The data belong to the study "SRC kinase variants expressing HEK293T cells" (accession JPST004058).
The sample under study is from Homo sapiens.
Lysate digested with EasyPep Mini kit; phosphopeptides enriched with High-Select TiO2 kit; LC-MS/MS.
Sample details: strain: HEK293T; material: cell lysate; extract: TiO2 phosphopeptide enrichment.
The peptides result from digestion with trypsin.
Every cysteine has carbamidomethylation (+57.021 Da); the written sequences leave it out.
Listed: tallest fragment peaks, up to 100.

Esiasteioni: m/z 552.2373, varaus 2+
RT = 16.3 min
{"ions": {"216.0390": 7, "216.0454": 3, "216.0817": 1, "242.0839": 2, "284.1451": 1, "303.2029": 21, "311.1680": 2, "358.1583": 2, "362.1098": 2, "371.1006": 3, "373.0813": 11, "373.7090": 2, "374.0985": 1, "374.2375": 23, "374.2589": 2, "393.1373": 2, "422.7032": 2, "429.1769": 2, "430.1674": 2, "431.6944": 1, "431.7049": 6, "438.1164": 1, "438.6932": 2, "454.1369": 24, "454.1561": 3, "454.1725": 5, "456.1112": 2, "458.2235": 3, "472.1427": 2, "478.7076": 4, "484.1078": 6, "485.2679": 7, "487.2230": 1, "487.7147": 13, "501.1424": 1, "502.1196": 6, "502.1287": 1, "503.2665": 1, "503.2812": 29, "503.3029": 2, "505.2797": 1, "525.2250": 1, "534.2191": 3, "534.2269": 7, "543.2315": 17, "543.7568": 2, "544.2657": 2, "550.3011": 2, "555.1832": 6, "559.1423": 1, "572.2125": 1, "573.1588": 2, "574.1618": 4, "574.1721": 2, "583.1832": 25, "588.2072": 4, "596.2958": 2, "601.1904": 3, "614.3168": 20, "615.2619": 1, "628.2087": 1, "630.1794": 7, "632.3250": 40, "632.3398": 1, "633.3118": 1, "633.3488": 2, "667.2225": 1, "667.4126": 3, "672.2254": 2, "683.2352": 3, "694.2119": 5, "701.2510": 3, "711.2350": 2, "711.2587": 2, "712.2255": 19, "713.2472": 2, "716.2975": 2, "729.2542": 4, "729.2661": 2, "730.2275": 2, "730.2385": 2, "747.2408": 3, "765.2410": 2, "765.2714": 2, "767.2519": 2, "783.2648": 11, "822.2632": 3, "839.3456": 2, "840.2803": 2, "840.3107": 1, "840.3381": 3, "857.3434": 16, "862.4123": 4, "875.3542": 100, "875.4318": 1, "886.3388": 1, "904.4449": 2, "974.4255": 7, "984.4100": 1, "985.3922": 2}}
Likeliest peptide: EVY(+79.97)EEAGVK
Estimated probability: 0.99
PTMs: phosphorylation on Y3
Elemental formula: C45H71N10O20P
Calculated monoisotopic mass: 1102.4584 Da
Mass error: +1.5 ppm
Share of listed intensity explained: 70%
Neutral mass: 1102.460 Da
Residues the ladder does not order: G7-K9
What each peak is:
303.2029	y3
373.0813	internal-Y(+79.97)E
374.2375	y4
429.1769	y7-H2O++
454.1369	b3-H2O
472.1427	b3
478.7076	y8-H2O++
484.1078	internal-Y(+79.97)EE-H2O
485.2679	y5-H2O
487.7147	y8++
502.1196	internal-Y(+79.97)EE
503.2812	y5
543.2315	parent-H2O++
573.1588	internal-Y(+79.97)EEA
583.1832	b4-H2O
601.1904	b4
614.3168	y6-H2O
632.3250	y6
712.2255	b5-H2O
730.2385	b5
783.2648	b6-H2O
840.2803	b7-H2O
857.3434	y7-H2O
875.3542	y7
974.4255	y8